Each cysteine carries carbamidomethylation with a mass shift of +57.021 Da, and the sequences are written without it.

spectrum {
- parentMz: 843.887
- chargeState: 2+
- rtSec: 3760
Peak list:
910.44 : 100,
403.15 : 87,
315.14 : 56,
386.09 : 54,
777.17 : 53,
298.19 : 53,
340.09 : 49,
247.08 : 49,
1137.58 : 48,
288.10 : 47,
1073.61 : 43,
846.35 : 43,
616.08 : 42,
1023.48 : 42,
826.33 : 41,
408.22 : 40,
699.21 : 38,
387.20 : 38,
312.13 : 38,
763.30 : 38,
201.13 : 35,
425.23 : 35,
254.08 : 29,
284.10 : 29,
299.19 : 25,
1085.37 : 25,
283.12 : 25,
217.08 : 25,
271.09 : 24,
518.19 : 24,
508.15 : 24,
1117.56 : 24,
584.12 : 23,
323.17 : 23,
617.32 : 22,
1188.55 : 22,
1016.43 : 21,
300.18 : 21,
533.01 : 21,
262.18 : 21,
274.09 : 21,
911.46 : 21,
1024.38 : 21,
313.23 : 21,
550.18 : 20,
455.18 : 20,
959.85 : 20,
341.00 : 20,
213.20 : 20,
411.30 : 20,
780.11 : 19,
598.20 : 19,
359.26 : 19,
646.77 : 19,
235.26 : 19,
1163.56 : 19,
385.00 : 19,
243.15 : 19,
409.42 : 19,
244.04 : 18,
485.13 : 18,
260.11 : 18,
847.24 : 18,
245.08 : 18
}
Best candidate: (+42.01)-NMDFNLFM(+15.99)NDIVR (99%)
Modified residues: acetylation on the N-terminus and oxidation on M8; Molecular formula: C73H111N19O23S2; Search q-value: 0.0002; Source protein: Bacilliredoxin BrxB (brxB, P54534); Organism: Bacillus subtilis; Precursor neutral mass: 1685.759 Da
Peak annotations: a2 (260.11), b2-NH3 (271.09), y2 (274.09), b2 (288.10), b3-H2O (385.00), b3-NH3 (386.09), b3 (403.15), b4 (550.18), y6 (763.30), b6 (777.17), y7 (910.44), y7 isotope (911.46), y8 (1023.48), y8 isotope (1024.38), y9 (1137.58)

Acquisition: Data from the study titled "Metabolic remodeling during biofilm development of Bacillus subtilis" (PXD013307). Species of origin: Bacillus subtilis subsp. subtilis NCIB 3610 = ATCC 6051 = DSM 10. Enzymatic digestion was performed using trypsin. Fragmentation mode: HCD. Expect fragment mass errors of up to 0.5 m/z.